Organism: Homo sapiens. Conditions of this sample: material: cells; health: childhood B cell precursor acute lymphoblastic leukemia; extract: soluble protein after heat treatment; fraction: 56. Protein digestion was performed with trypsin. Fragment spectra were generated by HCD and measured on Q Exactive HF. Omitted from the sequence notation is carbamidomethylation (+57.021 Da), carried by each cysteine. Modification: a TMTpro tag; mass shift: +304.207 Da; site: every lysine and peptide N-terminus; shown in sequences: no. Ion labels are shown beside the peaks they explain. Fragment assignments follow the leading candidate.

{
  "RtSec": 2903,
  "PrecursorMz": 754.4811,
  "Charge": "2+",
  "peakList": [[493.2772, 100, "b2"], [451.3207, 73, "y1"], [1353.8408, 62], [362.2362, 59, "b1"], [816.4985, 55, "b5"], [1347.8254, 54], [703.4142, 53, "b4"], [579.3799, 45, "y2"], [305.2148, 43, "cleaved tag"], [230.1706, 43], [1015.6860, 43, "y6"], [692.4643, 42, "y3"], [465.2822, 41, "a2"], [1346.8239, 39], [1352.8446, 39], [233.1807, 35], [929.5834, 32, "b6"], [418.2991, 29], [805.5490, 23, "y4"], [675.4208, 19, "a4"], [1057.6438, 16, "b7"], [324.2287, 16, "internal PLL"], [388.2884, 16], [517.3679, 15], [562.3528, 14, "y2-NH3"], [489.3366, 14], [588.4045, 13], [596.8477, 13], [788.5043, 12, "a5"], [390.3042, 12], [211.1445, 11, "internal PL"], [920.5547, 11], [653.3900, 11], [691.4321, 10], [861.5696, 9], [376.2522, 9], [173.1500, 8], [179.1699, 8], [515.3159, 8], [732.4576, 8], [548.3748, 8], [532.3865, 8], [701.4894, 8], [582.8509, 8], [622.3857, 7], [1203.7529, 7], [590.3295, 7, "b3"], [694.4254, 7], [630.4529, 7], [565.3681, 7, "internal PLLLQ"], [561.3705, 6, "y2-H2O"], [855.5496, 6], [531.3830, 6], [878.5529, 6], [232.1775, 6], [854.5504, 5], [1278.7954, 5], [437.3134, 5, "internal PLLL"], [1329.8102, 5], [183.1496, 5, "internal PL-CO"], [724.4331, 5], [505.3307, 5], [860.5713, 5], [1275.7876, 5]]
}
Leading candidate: GMPLLLQK
Probability: 99%
Chemical formula: C57[13C]14H124N12[15N]4O16S; Precursor error: +1.6 ppm; Share of listed intensity explained: 55%; Protein match: Telomere-associated protein RIF1 (RIF1, Q5UIP0); Location: 210-217; Order taken from the database: none